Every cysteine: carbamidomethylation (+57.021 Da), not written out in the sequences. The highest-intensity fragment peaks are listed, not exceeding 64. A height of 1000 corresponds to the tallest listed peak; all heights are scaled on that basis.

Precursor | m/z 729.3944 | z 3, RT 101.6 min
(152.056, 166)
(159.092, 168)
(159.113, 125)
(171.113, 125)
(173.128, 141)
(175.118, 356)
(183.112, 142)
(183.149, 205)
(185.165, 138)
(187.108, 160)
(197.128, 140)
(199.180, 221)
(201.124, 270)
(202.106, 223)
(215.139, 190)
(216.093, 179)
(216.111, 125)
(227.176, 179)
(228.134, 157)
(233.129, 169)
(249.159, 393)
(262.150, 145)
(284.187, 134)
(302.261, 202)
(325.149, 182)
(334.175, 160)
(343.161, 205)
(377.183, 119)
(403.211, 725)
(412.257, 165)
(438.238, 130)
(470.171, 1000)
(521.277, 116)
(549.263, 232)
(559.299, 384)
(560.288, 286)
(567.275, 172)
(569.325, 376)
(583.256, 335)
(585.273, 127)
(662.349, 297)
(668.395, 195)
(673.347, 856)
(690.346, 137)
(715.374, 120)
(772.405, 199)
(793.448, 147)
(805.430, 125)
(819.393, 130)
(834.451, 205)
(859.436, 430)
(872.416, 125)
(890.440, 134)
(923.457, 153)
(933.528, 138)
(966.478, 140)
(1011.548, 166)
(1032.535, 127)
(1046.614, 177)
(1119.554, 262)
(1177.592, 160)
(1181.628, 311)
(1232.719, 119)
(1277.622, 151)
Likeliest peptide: QLPSGTLLVTGPYSVNGVPMR 0.90
Formula: C97H160N26O29S
Theoretical neutral mass: 2185.1565 Da
Intensity explained: 34%
Bond coverage: 8 of 20
Source protein: 60S ribosomal protein L6 (Esi_0055_0025, D7G468)
Protein positions: 61-81
Species: Ectocarpus siliculosus
Precursor neutral mass: 2185.161 Da
Residues the ladder does not order: Q1-V9, T10-G11, P12-Y13, G17-V18, P19-M20
Annotated peaks: 175.118 is y(1) | 202.106 is y(3)++ | 343.161 is int(PSGT) | 403.211 is y(3) | 559.299 is y(5) | 560.288 is y(10)++ | 567.275 is b(6)-NH3 | 569.325 is int(PSGTLL) | 673.347 is y(6) | 772.405 is y(7) | 793.448 is b(8)-NH3 | 859.436 is y(8) | 1119.554 is y(10) | 1277.622 is y(12)

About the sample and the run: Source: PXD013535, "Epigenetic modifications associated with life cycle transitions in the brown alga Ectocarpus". The sample is from Ectocarpus siliculosus. Recorded for this sample: strain: Ec32; material: histones from isolated nuclei; extract: acid-extracted histones, SDS-PAGE gel band, protease digest. Protease: trypsin. Instrument: Q Exactive HF-X (fragmentation by HCD).